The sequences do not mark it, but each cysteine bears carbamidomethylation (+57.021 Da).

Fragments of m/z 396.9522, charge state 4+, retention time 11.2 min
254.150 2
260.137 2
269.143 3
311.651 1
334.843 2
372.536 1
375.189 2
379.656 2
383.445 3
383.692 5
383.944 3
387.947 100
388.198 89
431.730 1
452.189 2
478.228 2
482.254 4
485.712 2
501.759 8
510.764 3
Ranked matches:
- EHANIGTIGHVDHGK (fairly high, 90%)
Modified residues: none
Error: -0.5 ppm
Share of listed intensity explained: 10%
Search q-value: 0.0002
Neutral mass: 1583.780 Da
Annotation: y5-H2O++ at 269.143; b6++ at 311.651; y7++ at 375.189; y8++ at 431.730; b4+ at 452.189; y9++ at 482.254; y10-H2O++ at 501.759; y10++ at 510.764

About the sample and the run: The sample material stems from Staphylococcus aureus. Sample details: strain: USA300 JE2; material: cells; medium: tryptic soy agar with 100 mM MgCl2; time: 24 h growth; extract: streptavidin enrichment of probe-labelled proteins. Cleavage enzyme: trypsin. The spectra come from LTQ Orbitrap, and fragmentation was by CID.